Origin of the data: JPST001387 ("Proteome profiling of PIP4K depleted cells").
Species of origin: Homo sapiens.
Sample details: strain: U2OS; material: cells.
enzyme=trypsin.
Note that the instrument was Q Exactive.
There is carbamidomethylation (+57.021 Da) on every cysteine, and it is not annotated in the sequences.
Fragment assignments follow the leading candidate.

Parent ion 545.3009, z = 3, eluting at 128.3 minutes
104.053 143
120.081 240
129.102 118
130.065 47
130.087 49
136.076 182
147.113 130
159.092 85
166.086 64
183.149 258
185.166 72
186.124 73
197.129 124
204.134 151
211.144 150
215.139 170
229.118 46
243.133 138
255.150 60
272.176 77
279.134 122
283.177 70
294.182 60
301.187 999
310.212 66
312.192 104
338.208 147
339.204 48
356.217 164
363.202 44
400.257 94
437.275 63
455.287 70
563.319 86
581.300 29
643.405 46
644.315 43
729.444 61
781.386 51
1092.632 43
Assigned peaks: 104.053 immonium M, 129.102 y1-H2O, 130.087 y1-NH3, 136.076 immonium Y, 147.113 y1, 183.149 int PL-CO, 186.124 y2-H2O, 197.129 int VP, 204.134 y2, 211.144 int PL, 215.139 a2, 243.133 b2, 283.177 y3-H2O, 294.182 int PLT-H2O, 301.187 y3, 310.212 int LVP, 312.192 int PLT, 338.208 b3-H2O, 356.217 b3, 400.257 y4, 437.275 b4-H2O, 455.287 b4, 563.319 y5, 581.300 y11-H2O(2+), 781.386 y7
Candidates:
  ELLVPLTSSMYVPGK	very high
Formula: C75H124N16O22S
Mass error: +0.7 ppm
Explained intensity: 77%
Backbone bonds with an ion: 9 of 14
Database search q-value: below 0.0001
Observed mass: 1632.881 Da